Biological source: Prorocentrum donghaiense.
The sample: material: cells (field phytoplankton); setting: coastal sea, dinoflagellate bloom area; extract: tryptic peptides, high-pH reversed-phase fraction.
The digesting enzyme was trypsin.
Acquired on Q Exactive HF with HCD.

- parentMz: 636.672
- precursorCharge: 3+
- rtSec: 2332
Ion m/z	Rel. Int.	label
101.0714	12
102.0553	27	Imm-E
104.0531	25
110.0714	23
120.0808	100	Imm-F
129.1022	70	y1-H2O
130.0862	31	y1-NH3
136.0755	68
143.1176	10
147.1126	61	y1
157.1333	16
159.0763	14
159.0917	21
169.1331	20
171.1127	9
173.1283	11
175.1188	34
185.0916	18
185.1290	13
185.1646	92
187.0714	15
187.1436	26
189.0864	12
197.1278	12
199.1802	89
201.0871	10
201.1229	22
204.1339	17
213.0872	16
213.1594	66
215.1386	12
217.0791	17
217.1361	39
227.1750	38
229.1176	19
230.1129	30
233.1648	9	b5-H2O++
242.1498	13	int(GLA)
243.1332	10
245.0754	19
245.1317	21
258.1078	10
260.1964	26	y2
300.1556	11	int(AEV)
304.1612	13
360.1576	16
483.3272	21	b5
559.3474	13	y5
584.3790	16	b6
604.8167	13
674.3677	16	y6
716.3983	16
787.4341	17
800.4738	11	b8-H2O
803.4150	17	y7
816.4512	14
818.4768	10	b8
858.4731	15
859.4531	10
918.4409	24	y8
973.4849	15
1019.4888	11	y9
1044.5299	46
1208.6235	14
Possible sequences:
#1 KGLAITFSATDEDAEVLK, firm
PTMs: none
Molecular formula: C84H138N20O30
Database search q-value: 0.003
Measured neutral mass: 1906.994 Da
Termini: one end was not made by the enzyme